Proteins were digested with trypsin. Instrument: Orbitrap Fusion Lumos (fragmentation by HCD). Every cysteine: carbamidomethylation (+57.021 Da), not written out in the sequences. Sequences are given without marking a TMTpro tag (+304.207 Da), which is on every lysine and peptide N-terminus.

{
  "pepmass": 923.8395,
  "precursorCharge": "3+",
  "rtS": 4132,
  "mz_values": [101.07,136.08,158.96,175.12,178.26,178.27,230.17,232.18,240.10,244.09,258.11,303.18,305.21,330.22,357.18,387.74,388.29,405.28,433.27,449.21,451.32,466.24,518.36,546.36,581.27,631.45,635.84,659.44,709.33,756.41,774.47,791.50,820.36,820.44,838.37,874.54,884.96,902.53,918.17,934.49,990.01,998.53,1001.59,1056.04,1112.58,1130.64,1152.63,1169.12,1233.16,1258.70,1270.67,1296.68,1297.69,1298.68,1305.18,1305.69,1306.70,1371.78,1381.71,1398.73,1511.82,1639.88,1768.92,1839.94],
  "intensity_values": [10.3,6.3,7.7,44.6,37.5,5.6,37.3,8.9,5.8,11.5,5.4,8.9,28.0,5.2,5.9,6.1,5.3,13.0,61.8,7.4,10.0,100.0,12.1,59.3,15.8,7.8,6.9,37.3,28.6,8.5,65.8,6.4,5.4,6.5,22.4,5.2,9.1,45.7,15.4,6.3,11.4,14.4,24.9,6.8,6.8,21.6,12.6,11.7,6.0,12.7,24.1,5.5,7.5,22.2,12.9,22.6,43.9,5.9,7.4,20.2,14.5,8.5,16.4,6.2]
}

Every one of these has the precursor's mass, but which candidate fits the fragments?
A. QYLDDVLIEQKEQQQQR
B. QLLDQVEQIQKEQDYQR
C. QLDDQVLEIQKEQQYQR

Answer: B

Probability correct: 99%
Fragment annotation: 175.12: y1 +R | 303.18: y2 +Q | 466.24: y3 +Y | 581.27: y4 +D | 709.33: y5 +Q | 838.37: y6 +E | 1270.67: y7 +K | 635.84: y7 2+ | 1398.73: y8 +Q | 1511.82: y9 +I | 756.41: y9 2+ | 1639.88: y10 +Q | 820.44: y10 2+ | 1768.92: y11 +E | 884.96: y11 2+ | 934.49: y12 2+ +V | 998.53: y13 2+ +Q | 1056.04: y14 2+ +D | 1112.58: y15 2+ +L | 1169.12: y16 2+ +L | 433.27: b1 +Q | 546.36: b2 +L | 659.44: b3 +L | 774.47: b4 +D | 902.53: b5 +Q | 1001.59: b6 +V | 1130.64: b7 +E | 1258.70: b8 +Q | 1371.78: b9 +I | 1152.63: b14 2+ | 449.21: y3-NH3 | 820.36: y6-H2O | 1381.71: y8-NH3 | 990.01: y13-NH3 2+ | 405.28: a1 | 518.36: a2 | 631.45: a3 | 874.54: a5 | 918.17: parent-NH3 3+ | 240.10: int EQ-H2O | 244.09: int DQ | 258.11: int EQ | 357.18: int LDQ | 101.07: imm Q | 136.08: imm Y | 305.21: intact tag